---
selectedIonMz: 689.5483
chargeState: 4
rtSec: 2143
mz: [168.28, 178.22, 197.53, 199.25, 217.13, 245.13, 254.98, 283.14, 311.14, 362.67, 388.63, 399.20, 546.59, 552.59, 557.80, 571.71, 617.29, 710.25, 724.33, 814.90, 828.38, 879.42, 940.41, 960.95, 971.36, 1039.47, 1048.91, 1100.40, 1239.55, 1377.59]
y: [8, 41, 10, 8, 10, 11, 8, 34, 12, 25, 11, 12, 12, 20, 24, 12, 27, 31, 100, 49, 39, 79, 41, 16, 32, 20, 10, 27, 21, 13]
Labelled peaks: y6 = 724.33, y6^2 = 362.67, y8 +TD = 940.41, y9 +V = 1039.47, y11 +AE = 1239.55, y15^2 = 828.38, y15^3 = 552.59, b6 = 710.25, b9 +FGG = 971.36, b10 +E = 1100.40, int PF-CO = 217.13, int PF = 245.13, int PFTAAE = 617.29
Candidates, best first: {"AHPDC[Carbamidomethyl]EFGGEPFTAAEVTDPDEHAR": "90%"}
PTMs: carbamidomethylation on C5; Calculated monoisotopic mass: 2754.1616 Da; Precursor error: +0.9 ppm; Intensity explained: 53%; Residues whose order the peaks leave open: A1-E6, F7-G9, P11-A14, A15-E16, T18-D19, P20-R25

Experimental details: The sample material stems from Mycolicibacterium smegmatis. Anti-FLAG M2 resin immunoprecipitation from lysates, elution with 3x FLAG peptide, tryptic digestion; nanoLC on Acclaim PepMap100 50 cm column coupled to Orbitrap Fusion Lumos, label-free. The proteins had been digested by trypsin. MS/MS on Orbitrap Fusion Lumos, fragmentation by HCD.